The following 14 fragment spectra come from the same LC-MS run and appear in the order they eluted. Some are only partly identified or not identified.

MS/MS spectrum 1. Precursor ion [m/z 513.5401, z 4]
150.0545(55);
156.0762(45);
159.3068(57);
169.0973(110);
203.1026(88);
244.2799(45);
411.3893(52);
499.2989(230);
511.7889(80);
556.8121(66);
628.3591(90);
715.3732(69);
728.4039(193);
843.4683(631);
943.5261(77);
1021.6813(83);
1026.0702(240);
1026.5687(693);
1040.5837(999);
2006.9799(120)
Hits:
1) TEERKAKPAPSKTQARPVG [90%]
Modified residues: none | Formula: C87H151N29O28 | Precursor mass error: +1.4 ppm | Matched intensity: 68% | Precursor neutral mass: 2050.131 Da
Peak assignments:
150.0545(55) = ?;
156.0762(45) = ?;
159.3068(57) = ?;
169.0973(110) = internal PA;
203.1026(88) = a2;
244.2799(45) = ?;
411.3893(52) = ?;
499.2989(230) = y5;
511.7889(80) = y10-H2O++;
556.8121(66) = ?;
628.3591(90) = ?;
715.3732(69) = b6;
728.4039(193) = y7;
843.4683(631) = b7;
943.5261(77) = y9;
1021.6813(83) = ?;
1026.0702(240) = precursor++;
1026.5687(693) = ?;
1040.5837(999) = y10;
2006.9799(120) = ?

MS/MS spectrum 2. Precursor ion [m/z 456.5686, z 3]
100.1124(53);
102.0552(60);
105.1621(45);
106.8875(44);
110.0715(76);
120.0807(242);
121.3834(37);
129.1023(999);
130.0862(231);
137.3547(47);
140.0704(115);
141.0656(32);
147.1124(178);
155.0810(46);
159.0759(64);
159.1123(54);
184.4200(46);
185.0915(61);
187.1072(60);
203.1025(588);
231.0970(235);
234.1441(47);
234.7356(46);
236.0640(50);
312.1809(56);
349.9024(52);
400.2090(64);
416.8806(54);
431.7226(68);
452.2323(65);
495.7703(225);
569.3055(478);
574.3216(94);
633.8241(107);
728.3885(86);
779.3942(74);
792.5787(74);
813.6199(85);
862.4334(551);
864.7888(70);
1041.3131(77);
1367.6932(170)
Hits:
1) TEFKNTRTNEK [99%]
Modified residues: none | Formula: C57H94N18O21 | Precursor mass error: -0.1 ppm | Matched intensity: 70% | Precursor neutral mass: 1366.684 Da
Peak assignments:
100.1124(53) = ?;
102.0552(60) = imm. E;
105.1621(45) = ?;
106.8875(44) = ?;
110.0715(76) = ?;
120.0807(242) = imm. F;
121.3834(37) = ?;
129.1023(999) = y1-H2O;
130.0862(231) = y1-NH3;
137.3547(47) = ?;
140.0704(115) = ?;
141.0656(32) = ?;
147.1124(178) = y1;
155.0810(46) = ?;
159.0759(64) = ?;
159.1123(54) = ?;
184.4200(46) = ?;
185.0915(61) = ?;
187.1072(60) = ?;
203.1025(588) = a2;
231.0970(235) = b2;
234.1441(47) = ?;
234.7356(46) = ?;
236.0640(50) = ?;
312.1809(56) = ?;
349.9024(52) = ?;
400.2090(64) = ?;
416.8806(54) = ?;
431.7226(68) = y7++;
452.2323(65) = ?;
495.7703(225) = y8++;
569.3055(478) = y9++;
574.3216(94) = ?;
633.8241(107) = y10++;
728.3885(86) = ?;
779.3942(74) = ?;
792.5787(74) = ?;
813.6199(85) = ?;
862.4334(551) = y7;
864.7888(70) = ?;
1041.3131(77) = ?;
1367.6932(170) = precursor

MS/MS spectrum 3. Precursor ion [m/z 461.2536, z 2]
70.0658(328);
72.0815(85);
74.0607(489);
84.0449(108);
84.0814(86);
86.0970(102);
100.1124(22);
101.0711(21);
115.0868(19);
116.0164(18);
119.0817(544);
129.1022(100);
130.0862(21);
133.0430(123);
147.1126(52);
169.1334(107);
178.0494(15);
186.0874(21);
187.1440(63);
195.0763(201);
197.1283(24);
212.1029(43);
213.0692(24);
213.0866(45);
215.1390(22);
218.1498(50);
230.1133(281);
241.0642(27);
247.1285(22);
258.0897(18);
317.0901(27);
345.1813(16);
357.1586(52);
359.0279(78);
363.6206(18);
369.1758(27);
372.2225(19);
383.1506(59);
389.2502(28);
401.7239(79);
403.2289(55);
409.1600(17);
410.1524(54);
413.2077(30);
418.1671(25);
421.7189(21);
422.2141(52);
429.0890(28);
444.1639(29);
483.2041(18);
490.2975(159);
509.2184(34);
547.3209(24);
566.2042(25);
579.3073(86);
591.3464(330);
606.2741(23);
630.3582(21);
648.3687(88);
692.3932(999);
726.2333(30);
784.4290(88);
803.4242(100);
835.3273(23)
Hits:
1) TQTTTRTI [95%]
Modified residues: none | Formula: C37H68N12O15 | Precursor mass error: -0.1 ppm | Matched intensity: 49% | Precursor neutral mass: 920.493 Da
Peak assignments:
70.0658(328) = ?;
72.0815(85) = ?;
74.0607(489) = a1;
84.0449(108) = imm. Q-NH3;
84.0814(86) = ?;
86.0970(102) = imm. L/I;
100.1124(22) = ?;
101.0711(21) = imm. Q;
115.0868(19) = ?;
116.0164(18) = ?;
119.0817(544) = ?;
129.1022(100) = ?;
130.0862(21) = ?;
133.0430(123) = ?;
147.1126(52) = ?;
169.1334(107) = ?;
178.0494(15) = ?;
186.0874(21) = ?;
187.1440(63) = ?;
195.0763(201) = ?;
197.1283(24) = ?;
212.1029(43) = b2-H2O;
213.0692(24) = ?;
213.0866(45) = b2-NH3;
215.1390(22) = y2-H2O;
218.1498(50) = ?;
230.1133(281) = b2;
241.0642(27) = ?;
247.1285(22) = ?;
258.0897(18) = ?;
317.0901(27) = ?;
345.1813(16) = b6++;
357.1586(52) = ?;
359.0279(78) = ?;
363.6206(18) = ?;
369.1758(27) = ?;
372.2225(19) = y3-NH3;
383.1506(59) = ?;
389.2502(28) = y3;
401.7239(79) = y7-H2O++;
403.2289(55) = ?;
409.1600(17) = ?;
410.1524(54) = ?;
413.2077(30) = ?;
418.1671(25) = ?;
421.7189(21) = ?;
422.2141(52) = ?;
429.0890(28) = ?;
444.1639(29) = ?;
483.2041(18) = ?;
490.2975(159) = y4;
509.2184(34) = ?;
547.3209(24) = ?;
566.2042(25) = ?;
579.3073(86) = ?;
591.3464(330) = y5;
606.2741(23) = ?;
630.3582(21) = ?;
648.3687(88) = ?;
692.3932(999) = y6;
726.2333(30) = ?;
784.4290(88) = ?;
803.4242(100) = y7-NH3;
835.3273(23) = ?

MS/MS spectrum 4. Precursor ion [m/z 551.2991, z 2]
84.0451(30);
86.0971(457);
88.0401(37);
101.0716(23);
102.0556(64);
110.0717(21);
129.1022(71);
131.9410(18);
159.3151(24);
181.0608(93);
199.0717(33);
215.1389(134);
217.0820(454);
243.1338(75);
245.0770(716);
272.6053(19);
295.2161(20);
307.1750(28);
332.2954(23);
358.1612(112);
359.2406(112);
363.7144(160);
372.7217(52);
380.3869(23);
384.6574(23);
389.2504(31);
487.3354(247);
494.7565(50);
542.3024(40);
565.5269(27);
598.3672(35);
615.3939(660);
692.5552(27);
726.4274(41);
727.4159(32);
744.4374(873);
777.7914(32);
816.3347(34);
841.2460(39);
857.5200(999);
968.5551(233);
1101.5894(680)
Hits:
1) DELEQKRAL [95%]
Modified residues: none | Formula: C46H80N14O17 | Precursor mass error: +1.0 ppm | Matched intensity: 91% | Precursor neutral mass: 1100.584 Da
Peak assignments:
84.0451(30) = imm. E-H2O;
86.0971(457) = imm. L/I;
88.0401(37) = a1;
101.0716(23) = imm. Q;
102.0556(64) = imm. E;
110.0717(21) = ?;
129.1022(71) = ?;
131.9410(18) = ?;
159.3151(24) = ?;
181.0608(93) = ?;
199.0717(33) = ?;
215.1389(134) = internal EL-CO;
217.0820(454) = a2;
243.1338(75) = internal EL;
245.0770(716) = b2;
272.6053(19) = ?;
295.2161(20) = ?;
307.1750(28) = ?;
332.2954(23) = ?;
358.1612(112) = b3;
359.2406(112) = y3;
363.7144(160) = y6-H2O++;
372.7217(52) = y6++;
380.3869(23) = ?;
384.6574(23) = ?;
389.2504(31) = ?;
487.3354(247) = y4;
494.7565(50) = ?;
542.3024(40) = internal EQKR;
565.5269(27) = ?;
598.3672(35) = y5-NH3;
615.3939(660) = y5;
692.5552(27) = ?;
726.4274(41) = y6-H2O;
727.4159(32) = y6-NH3;
744.4374(873) = y6;
777.7914(32) = ?;
816.3347(34) = ?;
841.2460(39) = ?;
857.5200(999) = y7;
968.5551(233) = y8-H2O;
1101.5894(680) = precursor

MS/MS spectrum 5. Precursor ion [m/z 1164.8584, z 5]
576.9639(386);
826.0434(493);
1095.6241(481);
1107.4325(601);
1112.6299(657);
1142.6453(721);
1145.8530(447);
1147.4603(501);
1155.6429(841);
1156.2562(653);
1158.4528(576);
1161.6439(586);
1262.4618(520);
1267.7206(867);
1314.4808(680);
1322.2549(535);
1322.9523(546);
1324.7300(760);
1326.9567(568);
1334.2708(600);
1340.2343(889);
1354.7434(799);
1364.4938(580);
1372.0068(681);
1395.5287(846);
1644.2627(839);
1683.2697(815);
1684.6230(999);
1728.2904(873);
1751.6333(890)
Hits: unassigned
Precursor neutral mass: 5819.256 Da

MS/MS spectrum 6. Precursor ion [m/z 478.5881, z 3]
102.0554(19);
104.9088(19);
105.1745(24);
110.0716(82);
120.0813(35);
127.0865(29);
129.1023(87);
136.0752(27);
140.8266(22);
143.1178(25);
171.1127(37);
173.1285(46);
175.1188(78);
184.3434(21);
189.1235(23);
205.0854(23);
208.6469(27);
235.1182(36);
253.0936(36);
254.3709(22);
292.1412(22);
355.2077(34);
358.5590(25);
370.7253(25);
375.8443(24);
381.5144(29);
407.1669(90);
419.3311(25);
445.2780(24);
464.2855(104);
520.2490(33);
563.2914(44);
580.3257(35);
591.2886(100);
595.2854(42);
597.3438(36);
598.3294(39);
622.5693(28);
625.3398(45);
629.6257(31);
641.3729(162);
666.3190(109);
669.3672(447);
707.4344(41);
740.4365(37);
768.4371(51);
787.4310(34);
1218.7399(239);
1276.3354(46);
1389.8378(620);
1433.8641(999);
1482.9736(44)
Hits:
1) TPRGVSAVAGPHDIG [90%]
Modified residues: none | Formula: C61H100N20O20 | Precursor mass error: +0.1 ppm | Matched intensity: 28% | Precursor neutral mass: 1432.742 Da
Peak assignments:
102.0554(19) = ?;
104.9088(19) = ?;
105.1745(24) = ?;
110.0716(82) = imm. H;
120.0813(35) = ?;
127.0865(29) = ?;
129.1023(87) = ?;
136.0752(27) = ?;
140.8266(22) = ?;
143.1178(25) = ?;
171.1127(37) = a2;
173.1285(46) = ?;
175.1188(78) = ?;
184.3434(21) = ?;
189.1235(23) = y2;
205.0854(23) = ?;
208.6469(27) = ?;
235.1182(36) = ?;
253.0936(36) = ?;
254.3709(22) = ?;
292.1412(22) = internal GPH;
355.2077(34) = b3;
358.5590(25) = ?;
370.7253(25) = ?;
375.8443(24) = ?;
381.5144(29) = ?;
407.1669(90) = internal GPHD;
419.3311(25) = ?;
445.2780(24) = ?;
464.2855(104) = ?;
520.2490(33) = y5-H2O;
563.2914(44) = ?;
580.3257(35) = b6-H2O;
591.2886(100) = ?;
595.2854(42) = y6;
597.3438(36) = ?;
598.3294(39) = b6;
622.5693(28) = ?;
625.3398(45) = ?;
629.6257(31) = ?;
641.3729(162) = a7;
666.3190(109) = y7;
669.3672(447) = b7;
707.4344(41) = ?;
740.4365(37) = a8;
768.4371(51) = b8;
787.4310(34) = ?;
1218.7399(239) = ?;
1276.3354(46) = ?;
1389.8378(620) = ?;
1433.8641(999) = ?;
1482.9736(44) = ?

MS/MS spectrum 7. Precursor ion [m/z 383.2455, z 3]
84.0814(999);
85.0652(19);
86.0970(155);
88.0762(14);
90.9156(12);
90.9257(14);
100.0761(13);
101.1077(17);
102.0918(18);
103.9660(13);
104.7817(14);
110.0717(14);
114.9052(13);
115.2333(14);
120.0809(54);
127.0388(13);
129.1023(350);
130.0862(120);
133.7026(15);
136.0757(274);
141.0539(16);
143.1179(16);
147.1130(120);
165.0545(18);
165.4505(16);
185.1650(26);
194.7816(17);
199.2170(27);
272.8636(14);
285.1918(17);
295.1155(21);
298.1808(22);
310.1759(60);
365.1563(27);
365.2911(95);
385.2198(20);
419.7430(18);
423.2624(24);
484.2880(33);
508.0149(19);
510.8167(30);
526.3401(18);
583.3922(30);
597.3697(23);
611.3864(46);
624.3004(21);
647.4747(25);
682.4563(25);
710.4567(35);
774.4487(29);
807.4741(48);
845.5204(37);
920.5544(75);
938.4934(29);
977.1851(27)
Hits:
1) KVIDRILYK [95%]
Modified residues: none | Formula: C54H94N14O13 | Precursor mass error: +1.9 ppm | Matched intensity: 71% | Precursor neutral mass: 1146.715 Da
Peak assignments:
84.0814(999) = imm. K-NH3;
85.0652(19) = ?;
86.0970(155) = imm. L/I;
88.0762(14) = ?;
90.9156(12) = ?;
90.9257(14) = ?;
100.0761(13) = ?;
101.1077(17) = a1;
102.0918(18) = ?;
103.9660(13) = ?;
104.7817(14) = ?;
110.0717(14) = ?;
114.9052(13) = ?;
115.2333(14) = ?;
120.0809(54) = ?;
127.0388(13) = ?;
129.1023(350) = y1-H2O;
130.0862(120) = y1-NH3;
133.7026(15) = ?;
136.0757(274) = imm. Y;
141.0539(16) = ?;
143.1179(16) = ?;
147.1130(120) = y1;
165.0545(18) = ?;
165.4505(16) = ?;
185.1650(26) = ?;
194.7816(17) = ?;
199.2170(27) = ?;
272.8636(14) = ?;
285.1918(17) = ?;
295.1155(21) = ?;
298.1808(22) = b5-NH3++;
310.1759(60) = y2;
365.1563(27) = ?;
365.2911(95) = ?;
385.2198(20) = internal IDR;
419.7430(18) = ?;
423.2624(24) = y3;
484.2880(33) = internal VIDR;
508.0149(19) = ?;
510.8167(30) = ?;
526.3401(18) = ?;
583.3922(30) = ?;
597.3697(23) = ?;
611.3864(46) = ?;
624.3004(21) = ?;
647.4747(25) = ?;
682.4563(25) = ?;
710.4567(35) = ?;
774.4487(29) = ?;
807.4741(48) = y6;
845.5204(37) = ?;
920.5544(75) = y7;
938.4934(29) = ?;
977.1851(27) = ?

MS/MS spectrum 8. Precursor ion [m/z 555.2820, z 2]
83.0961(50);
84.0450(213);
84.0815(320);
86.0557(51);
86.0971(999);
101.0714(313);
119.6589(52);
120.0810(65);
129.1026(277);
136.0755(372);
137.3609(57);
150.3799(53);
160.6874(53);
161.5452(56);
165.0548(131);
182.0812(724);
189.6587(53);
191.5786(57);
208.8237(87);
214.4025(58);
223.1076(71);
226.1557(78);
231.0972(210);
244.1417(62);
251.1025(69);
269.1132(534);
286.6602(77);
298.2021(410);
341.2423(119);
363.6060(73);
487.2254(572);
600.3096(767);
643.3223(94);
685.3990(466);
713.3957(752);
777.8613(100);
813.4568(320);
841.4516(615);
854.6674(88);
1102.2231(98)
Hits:
1) SRNEIIQSY [98%]
Modified residues: none | Formula: C47H76N14O17 | Precursor mass error: -1.7 ppm | Matched intensity: 70% | Precursor neutral mass: 1108.549 Da
Peak assignments:
83.0961(50) = ?;
84.0450(213) = imm. E-H2O;
84.0815(320) = ?;
86.0557(51) = ?;
86.0971(999) = imm. L/I;
101.0714(313) = imm. Q;
119.6589(52) = ?;
120.0810(65) = ?;
129.1026(277) = ?;
136.0755(372) = imm. Y;
137.3609(57) = ?;
150.3799(53) = ?;
160.6874(53) = ?;
161.5452(56) = ?;
165.0548(131) = ?;
182.0812(724) = y1;
189.6587(53) = ?;
191.5786(57) = ?;
208.8237(87) = ?;
214.4025(58) = ?;
223.1076(71) = ?;
226.1557(78) = ?;
231.0972(210) = ?;
244.1417(62) = b2;
251.1025(69) = y2-H2O;
269.1132(534) = y2;
286.6602(77) = ?;
298.2021(410) = ?;
341.2423(119) = ?;
363.6060(73) = ?;
487.2254(572) = b4;
600.3096(767) = b5;
643.3223(94) = ?;
685.3990(466) = a6;
713.3957(752) = b6;
777.8613(100) = ?;
813.4568(320) = a7;
841.4516(615) = b7;
854.6674(88) = ?;
1102.2231(98) = ?

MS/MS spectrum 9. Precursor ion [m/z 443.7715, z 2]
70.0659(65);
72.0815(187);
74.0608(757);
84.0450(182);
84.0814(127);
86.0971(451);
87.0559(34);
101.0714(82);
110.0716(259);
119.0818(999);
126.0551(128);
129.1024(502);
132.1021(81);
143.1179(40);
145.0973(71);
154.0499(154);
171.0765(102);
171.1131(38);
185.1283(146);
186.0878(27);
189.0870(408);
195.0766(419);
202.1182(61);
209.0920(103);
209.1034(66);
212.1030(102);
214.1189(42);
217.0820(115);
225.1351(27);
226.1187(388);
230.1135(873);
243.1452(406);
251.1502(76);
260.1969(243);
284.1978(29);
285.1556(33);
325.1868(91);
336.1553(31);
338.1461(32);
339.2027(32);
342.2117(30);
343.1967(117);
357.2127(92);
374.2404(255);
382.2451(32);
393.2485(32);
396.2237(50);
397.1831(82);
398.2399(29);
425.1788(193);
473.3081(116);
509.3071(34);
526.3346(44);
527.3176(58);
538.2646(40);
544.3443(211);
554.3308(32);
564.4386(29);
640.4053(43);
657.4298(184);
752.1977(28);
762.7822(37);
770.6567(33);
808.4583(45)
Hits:
1) TQLAVNKI [99%]
Modified residues: none | Formula: C39H71N11O12 | Precursor mass error: +0.1 ppm | Matched intensity: 53% | Precursor neutral mass: 885.528 Da
Peak assignments:
70.0659(65) = ?;
72.0815(187) = imm. V;
74.0608(757) = a1;
84.0450(182) = imm. Q-NH3;
84.0814(127) = imm. K-NH3;
86.0971(451) = imm. L/I;
87.0559(34) = imm. N;
101.0714(82) = imm. Q;
110.0716(259) = ?;
119.0818(999) = ?;
126.0551(128) = ?;
129.1024(502) = ?;
132.1021(81) = y1;
143.1179(40) = internal AV-CO;
145.0973(71) = ?;
154.0499(154) = ?;
171.0765(102) = ?;
171.1131(38) = internal AV;
185.1283(146) = internal LA;
186.0878(27) = ?;
189.0870(408) = ?;
195.0766(419) = ?;
202.1182(61) = a2;
209.0920(103) = ?;
209.1034(66) = ?;
212.1030(102) = b2-H2O;
214.1189(42) = internal VN;
217.0820(115) = ?;
225.1351(27) = ?;
226.1187(388) = ?;
230.1135(873) = b2;
243.1452(406) = internal NK;
251.1502(76) = ?;
260.1969(243) = y2;
284.1978(29) = internal LAV;
285.1556(33) = internal AVN;
325.1868(91) = b3-H2O;
336.1553(31) = ?;
338.1461(32) = ?;
339.2027(32) = ?;
342.2117(30) = internal VNK;
343.1967(117) = b3;
357.2127(92) = y3-NH3;
374.2404(255) = y3;
382.2451(32) = ?;
393.2485(32) = y7++;
396.2237(50) = b4-H2O;
397.1831(82) = ?;
398.2399(29) = internal LAVN;
425.1788(193) = ?;
473.3081(116) = y4;
509.3071(34) = ?;
526.3346(44) = ?;
527.3176(58) = y5-NH3;
538.2646(40) = ?;
544.3443(211) = y5;
554.3308(32) = ?;
564.4386(29) = ?;
640.4053(43) = y6-NH3;
657.4298(184) = y6;
752.1977(28) = ?;
762.7822(37) = ?;
770.6567(33) = ?;
808.4583(45) = ?

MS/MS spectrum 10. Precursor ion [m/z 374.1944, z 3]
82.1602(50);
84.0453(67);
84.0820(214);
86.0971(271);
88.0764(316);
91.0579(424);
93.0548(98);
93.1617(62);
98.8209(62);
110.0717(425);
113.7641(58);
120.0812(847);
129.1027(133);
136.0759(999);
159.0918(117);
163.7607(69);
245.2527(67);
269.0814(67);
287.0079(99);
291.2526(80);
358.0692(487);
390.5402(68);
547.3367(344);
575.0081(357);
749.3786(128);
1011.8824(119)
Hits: unknown
Precursor neutral mass: 1119.561 Da

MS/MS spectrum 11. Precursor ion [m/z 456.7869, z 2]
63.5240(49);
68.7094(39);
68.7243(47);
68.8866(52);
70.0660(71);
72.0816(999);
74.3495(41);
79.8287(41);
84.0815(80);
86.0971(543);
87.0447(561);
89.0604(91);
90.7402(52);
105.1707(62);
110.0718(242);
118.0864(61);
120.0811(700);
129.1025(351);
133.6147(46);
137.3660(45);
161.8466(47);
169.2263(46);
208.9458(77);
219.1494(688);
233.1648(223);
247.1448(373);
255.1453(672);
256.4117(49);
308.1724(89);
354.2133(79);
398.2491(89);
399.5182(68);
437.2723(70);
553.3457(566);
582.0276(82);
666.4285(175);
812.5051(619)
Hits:
1) VFIKAVHV [80%]
Precursor neutral mass: 911.559 Da
Peak assignments:
63.5240(49) = ?;
68.7094(39) = ?;
68.7243(47) = ?;
68.8866(52) = ?;
70.0660(71) = ?;
72.0816(999) = imm. V;
74.3495(41) = ?;
79.8287(41) = ?;
84.0815(80) = imm. K-NH3;
86.0971(543) = imm. L/I;
87.0447(561) = ?;
89.0604(91) = ?;
90.7402(52) = ?;
105.1707(62) = ?;
110.0718(242) = imm. H;
118.0864(61) = y1;
120.0811(700) = imm. F;
129.1025(351) = ?;
133.6147(46) = ?;
137.3660(45) = ?;
161.8466(47) = ?;
169.2263(46) = ?;
208.9458(77) = ?;
219.1494(688) = a2;
233.1648(223) = ?;
247.1448(373) = b2;
255.1453(672) = y2;
256.4117(49) = ?;
308.1724(89) = internal AVH;
354.2133(79) = y3;
398.2491(89) = b7++;
399.5182(68) = ?;
437.2723(70) = ?;
553.3457(566) = y5;
582.0276(82) = ?;
666.4285(175) = y6;
812.5051(619) = ?

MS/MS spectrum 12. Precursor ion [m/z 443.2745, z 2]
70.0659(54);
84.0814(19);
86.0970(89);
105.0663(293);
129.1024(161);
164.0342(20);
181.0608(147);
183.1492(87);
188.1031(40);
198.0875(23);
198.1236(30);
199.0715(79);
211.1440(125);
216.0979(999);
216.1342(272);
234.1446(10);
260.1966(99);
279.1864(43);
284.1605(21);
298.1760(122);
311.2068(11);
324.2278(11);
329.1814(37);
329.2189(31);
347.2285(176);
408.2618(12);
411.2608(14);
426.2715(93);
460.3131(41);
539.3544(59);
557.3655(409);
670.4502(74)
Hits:
1) SQIPLSKI [95%]
Modified residues: none | Formula: C40H72N10O12 | Precursor mass error: +1.5 ppm | Matched intensity: 82% | Precursor neutral mass: 884.534 Da
Peak assignments:
70.0659(54) = imm. P;
84.0814(19) = imm. K-NH3;
86.0970(89) = imm. L/I;
105.0663(293) = ?;
129.1024(161) = ?;
164.0342(20) = ?;
181.0608(147) = ?;
183.1492(87) = internal IP-CO;
188.1031(40) = a2;
198.0875(23) = b2-H2O;
198.1236(30) = internal SK-H2O;
199.0715(79) = b2-NH3;
211.1440(125) = internal IP;
216.0979(999) = b2;
216.1342(272) = internal SK;
234.1446(10) = ?;
260.1966(99) = y2;
279.1864(43) = y5++;
284.1605(21) = ?;
298.1760(122) = internal PLS;
311.2068(11) = ?;
324.2278(11) = internal IPL;
329.1814(37) = b3;
329.2189(31) = y3-H2O;
347.2285(176) = y3;
408.2618(12) = ?;
411.2608(14) = internal IPLS;
426.2715(93) = internal PLSK;
460.3131(41) = y4;
539.3544(59) = y5-H2O;
557.3655(409) = y5;
670.4502(74) = y6

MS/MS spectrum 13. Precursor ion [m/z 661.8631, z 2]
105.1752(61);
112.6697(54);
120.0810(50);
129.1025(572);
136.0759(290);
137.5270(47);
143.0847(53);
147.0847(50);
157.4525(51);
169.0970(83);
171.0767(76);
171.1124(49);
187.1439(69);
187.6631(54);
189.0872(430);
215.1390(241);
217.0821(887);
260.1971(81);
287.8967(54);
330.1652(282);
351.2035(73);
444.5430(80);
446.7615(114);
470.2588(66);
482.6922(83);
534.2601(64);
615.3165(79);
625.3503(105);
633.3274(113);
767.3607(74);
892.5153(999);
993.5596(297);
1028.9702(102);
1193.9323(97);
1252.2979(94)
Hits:
1) SELTPAVTTYKL [90%]
Modified residues: none | Formula: C60H99N13O20 | Precursor mass error: -1.0 ppm | Matched intensity: 69% | Precursor neutral mass: 1321.712 Da
Peak assignments:
105.1752(61) = ?;
112.6697(54) = ?;
120.0810(50) = ?;
129.1025(572) = ?;
136.0759(290) = imm. Y;
137.5270(47) = ?;
143.0847(53) = ?;
147.0847(50) = ?;
157.4525(51) = ?;
169.0970(83) = internal PA;
171.0767(76) = ?;
171.1124(49) = internal AV;
187.1439(69) = internal LT-CO;
187.6631(54) = ?;
189.0872(430) = a2;
215.1390(241) = internal LT;
217.0821(887) = b2;
260.1971(81) = y2;
287.8967(54) = ?;
330.1652(282) = b3;
351.2035(73) = ?;
444.5430(80) = ?;
446.7615(114) = y8++;
470.2588(66) = internal PAVTT;
482.6922(83) = ?;
534.2601(64) = ?;
615.3165(79) = ?;
625.3503(105) = y5;
633.3274(113) = internal PAVTTY;
767.3607(74) = ?;
892.5153(999) = y8;
993.5596(297) = y9;
1028.9702(102) = ?;
1193.9323(97) = ?;
1252.2979(94) = ?

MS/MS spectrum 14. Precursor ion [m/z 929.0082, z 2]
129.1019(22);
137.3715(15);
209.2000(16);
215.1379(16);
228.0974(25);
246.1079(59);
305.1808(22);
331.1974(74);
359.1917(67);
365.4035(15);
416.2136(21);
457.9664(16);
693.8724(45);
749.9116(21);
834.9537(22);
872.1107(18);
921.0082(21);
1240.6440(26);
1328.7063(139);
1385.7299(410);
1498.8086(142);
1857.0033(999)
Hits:
1) TSGILGPETLRDLAQGTK [90%]
Modified residues: none | Formula: C79H137N23O28 | Precursor mass error: +0.8 ppm | Matched intensity: 93% | Precursor neutral mass: 1856.002 Da
Peak assignments:
129.1019(22) = y1-H2O;
137.3715(15) = ?;
209.2000(16) = ?;
215.1379(16) = internal TL;
228.0974(25) = b3-H2O;
246.1079(59) = b3;
305.1808(22) = y3;
331.1974(74) = a4;
359.1917(67) = b4;
365.4035(15) = ?;
416.2136(21) = y4-NH3;
457.9664(16) = ?;
693.8724(45) = ?;
749.9116(21) = y14++;
834.9537(22) = y16++;
872.1107(18) = ?;
921.0082(21) = ?;
1240.6440(26) = b12;
1328.7063(139) = y12;
1385.7299(410) = y13;
1498.8086(142) = y14;
1857.0033(999) = precursor

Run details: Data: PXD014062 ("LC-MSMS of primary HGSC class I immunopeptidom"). The origin of the sample is Homo sapiens. Tumor homogenized in CHAPS lysis buffer; MHC class I peptides immunoprecipitated with W6/32 antibody beads, dried; nano-LC C18 56-min gradient on Q Exactive HF, data-dependent top-20 MS/MS. Sample preparation did not include digestion with a protease. Note that the instrument was Q Exactive HF.